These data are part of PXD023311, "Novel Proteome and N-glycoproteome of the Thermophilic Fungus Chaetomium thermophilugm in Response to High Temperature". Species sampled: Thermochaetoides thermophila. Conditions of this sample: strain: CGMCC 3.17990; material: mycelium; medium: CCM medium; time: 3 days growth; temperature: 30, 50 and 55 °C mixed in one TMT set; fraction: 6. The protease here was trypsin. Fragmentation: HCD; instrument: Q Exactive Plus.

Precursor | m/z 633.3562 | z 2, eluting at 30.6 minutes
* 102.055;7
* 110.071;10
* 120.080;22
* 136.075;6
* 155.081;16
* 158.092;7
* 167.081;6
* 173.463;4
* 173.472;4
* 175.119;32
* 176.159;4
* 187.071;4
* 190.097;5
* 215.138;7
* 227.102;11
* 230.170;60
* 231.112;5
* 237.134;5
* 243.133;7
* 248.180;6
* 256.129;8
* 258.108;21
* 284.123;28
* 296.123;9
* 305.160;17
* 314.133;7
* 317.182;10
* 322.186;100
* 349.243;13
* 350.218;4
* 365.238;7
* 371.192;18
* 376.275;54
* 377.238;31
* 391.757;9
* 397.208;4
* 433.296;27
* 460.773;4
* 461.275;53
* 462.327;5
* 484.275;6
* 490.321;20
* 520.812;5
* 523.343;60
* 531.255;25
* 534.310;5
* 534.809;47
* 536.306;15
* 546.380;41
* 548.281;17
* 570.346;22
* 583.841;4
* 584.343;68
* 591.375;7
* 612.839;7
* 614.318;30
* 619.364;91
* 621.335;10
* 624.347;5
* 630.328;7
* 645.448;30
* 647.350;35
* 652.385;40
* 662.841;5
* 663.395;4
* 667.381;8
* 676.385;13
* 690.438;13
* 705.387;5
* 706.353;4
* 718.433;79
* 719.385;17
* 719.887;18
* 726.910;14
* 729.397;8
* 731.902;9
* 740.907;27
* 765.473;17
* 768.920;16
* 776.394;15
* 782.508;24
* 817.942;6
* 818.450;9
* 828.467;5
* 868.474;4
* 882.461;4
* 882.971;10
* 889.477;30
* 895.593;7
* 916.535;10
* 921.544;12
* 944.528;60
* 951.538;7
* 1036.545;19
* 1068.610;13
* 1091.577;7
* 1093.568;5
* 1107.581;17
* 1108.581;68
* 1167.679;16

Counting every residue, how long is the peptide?
Number of residues: 8.

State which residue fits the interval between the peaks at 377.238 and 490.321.
The match is leucine or isoleucine (L/I): gap 113.083, residue mass 113.084.

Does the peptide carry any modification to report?
Yes - a TMT 6/10/11-plex tag on the N-terminus.

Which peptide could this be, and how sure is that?
[+229.1629]-FLEVPEFR (0.99)

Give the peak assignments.
imm E	102.055
imm F	120.080
y1-NH3	158.092
y1	175.119
cleaved tag	230.170
y2-NH3	305.160
y2	322.186
a1	349.243
b1	377.238
a2	462.327
b2	490.321
y4-NH3	531.255
y4	548.281
a3	591.375
b3	619.364
p-H2O++	624.347
y5-NH3	630.328
y5	647.350
a4	690.438
b4	718.433
y6	776.394
y7	889.477
a6	916.535
b6	944.528

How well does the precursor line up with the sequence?
theoretical_mz=633.3582; error=-3.2 ppm.

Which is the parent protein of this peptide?
Exportin-1 C-terminal domain-containing protein (CTHT_0002400, G0RZB7, Chaetomium thermophilum), residues 200 to 207.

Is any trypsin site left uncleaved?
No missed sites.

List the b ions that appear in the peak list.
b1, b2, b3, b4 and b6.